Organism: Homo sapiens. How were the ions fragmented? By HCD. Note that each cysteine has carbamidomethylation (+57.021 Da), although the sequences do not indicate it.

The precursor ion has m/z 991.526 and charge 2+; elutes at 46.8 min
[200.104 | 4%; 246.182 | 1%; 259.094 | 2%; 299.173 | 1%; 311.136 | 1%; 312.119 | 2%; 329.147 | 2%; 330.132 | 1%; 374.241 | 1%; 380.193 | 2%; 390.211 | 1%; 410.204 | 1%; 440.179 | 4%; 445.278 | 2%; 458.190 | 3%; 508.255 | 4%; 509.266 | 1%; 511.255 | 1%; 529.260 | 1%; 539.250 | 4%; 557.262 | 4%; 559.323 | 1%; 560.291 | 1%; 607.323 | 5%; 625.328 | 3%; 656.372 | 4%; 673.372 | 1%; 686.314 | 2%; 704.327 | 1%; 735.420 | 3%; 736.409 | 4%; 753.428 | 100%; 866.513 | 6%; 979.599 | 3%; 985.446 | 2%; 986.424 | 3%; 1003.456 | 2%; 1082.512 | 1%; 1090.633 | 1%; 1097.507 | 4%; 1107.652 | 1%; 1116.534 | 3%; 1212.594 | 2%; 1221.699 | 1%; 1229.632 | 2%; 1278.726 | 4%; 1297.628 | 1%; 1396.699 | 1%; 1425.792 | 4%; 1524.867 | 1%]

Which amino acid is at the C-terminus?
Lysine [K].

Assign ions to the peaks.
[(246.182, "y2"), (374.241, "y3"), (445.278, "y4"), (559.323, "y5"), (656.372, "y6"), (753.428, "y7"), (866.513, "y8"), (979.599, "y9"), (1107.652, "y10"), (1221.699, "y11"), (1278.726, "y12"), (1425.792, "y13"), (1524.867, "y14"), (259.094, "b2"), (330.132, "b3"), (458.190, "b4"), (557.262, "b5"), (704.327, "b6"), (1003.456, "b9"), (1116.534, "b10"), (1229.632, "b11"), (736.409, "y7-NH3"), (1090.633, "y10-NH3"), (312.119, "b3-H2O"), (440.179, "b4-H2O"), (539.250, "b5-H2O"), (686.314, "b6-H2O"), (985.446, "b9-H2O"), (986.424, "b9-NH3"), (1212.594, "b11-NH3"), (529.260, "a5"), (200.104, "AQ internal"), (299.173, "AQV internal"), (311.136, "EAQ-H2O internal"), (329.147, "EAQ internal"), (380.193, "PPNA internal"), (508.255, "PPNAQ internal"), (607.323, "PPNAQV internal")]

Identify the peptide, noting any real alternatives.
Q[+0.9840]EAQVFGNQLIPPNAQVK (prob. 85%); else QEAQ[+0.9840]VFGNQLIPPNAQVK (prob. 10%)

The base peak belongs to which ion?
The peak at m/z 753.428 comes from y7, that is, the last 7 residues (PPNAQVK), charge 1+.

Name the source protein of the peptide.
Acylglycerol kinase, mitochondrial (AGK, Q53H12), residues 44 to 61.

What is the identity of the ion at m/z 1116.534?
Ion b10 is the peak at m/z 1116.534: the first 10 residues (QEAQVFGNQL), charge 1+.